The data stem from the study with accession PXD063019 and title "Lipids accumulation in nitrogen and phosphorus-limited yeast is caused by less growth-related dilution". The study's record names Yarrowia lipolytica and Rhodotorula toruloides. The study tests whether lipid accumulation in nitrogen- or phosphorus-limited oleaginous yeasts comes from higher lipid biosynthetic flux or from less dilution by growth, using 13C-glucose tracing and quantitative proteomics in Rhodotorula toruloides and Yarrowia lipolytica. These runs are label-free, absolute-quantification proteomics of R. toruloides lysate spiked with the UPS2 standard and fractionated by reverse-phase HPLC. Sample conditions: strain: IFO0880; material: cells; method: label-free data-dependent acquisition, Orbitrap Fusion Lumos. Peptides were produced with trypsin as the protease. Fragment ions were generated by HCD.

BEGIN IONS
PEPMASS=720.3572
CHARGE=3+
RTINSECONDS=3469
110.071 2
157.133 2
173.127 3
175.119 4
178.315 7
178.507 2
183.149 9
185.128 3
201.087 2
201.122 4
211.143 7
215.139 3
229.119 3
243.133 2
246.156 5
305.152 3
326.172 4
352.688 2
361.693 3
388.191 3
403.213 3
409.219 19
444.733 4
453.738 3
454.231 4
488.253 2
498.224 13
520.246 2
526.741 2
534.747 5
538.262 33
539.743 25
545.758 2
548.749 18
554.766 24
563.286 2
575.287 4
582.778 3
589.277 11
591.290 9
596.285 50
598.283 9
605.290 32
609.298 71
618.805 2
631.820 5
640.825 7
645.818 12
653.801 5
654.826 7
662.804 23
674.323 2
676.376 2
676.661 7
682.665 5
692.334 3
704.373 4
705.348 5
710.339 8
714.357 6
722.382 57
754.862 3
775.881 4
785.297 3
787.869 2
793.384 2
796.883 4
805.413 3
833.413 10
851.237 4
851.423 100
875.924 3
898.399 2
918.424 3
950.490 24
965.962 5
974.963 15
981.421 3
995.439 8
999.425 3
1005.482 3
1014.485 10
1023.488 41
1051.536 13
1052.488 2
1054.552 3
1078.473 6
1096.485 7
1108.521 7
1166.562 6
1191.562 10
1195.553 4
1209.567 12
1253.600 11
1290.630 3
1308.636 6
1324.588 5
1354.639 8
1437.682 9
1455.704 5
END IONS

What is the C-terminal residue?
R, arginine.

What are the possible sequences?
IPLDQHTTSDTVELAEYAR
Estimated confidence: 0.99

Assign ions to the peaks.
175.119  y1
246.156  y2
409.219  y3
538.262  y4
609.298  y5
305.152  y5++
722.382  y6
361.693  y6++
851.423  y7
950.490  y8
1051.536  y9
1166.562  y10
1253.600  y11
1354.639  y12
1455.704  y13
796.883  y14++
918.424  y16++
974.963  y17++
1023.488  y18++
682.665  y18+++
211.143  b2
704.373  b6
352.688  b6++
805.413  b7
403.213  b7++
453.738  b8++
1108.521  b10
554.766  b10++
1209.567  b11
605.290  b11++
1308.636  b12
654.826  b12++
1437.682  b13
775.881  b14++
875.924  b16++
520.246  y4-H2O
591.290  y5-H2O
705.348  y6-NH3
833.413  y7-H2O
787.869  y14-H2O++
965.962  y17-H2O++
1014.485  y18-H2O++
444.733  b8-H2O++
488.253  b9-H2O++
545.758  b10-H2O++
1191.562  b11-H2O
596.285  b11-H2O++
1290.630  b12-H2O
645.818  b12-H2O++
710.339  b13-H2O++
183.149  a2
676.376  a6
714.357  precursor-H2O+++
157.133  int(LA-CO)
173.127  int(TV-CO)
185.128  int(LA)
201.087  int(AE)
201.122  int(TV)
215.139  int(EL-CO)
229.119  int(LD)
243.133  int(EL)
326.172  int(PLD)
454.231  int(PLDQ)
692.334  int(PLDQHT)
110.071  imm H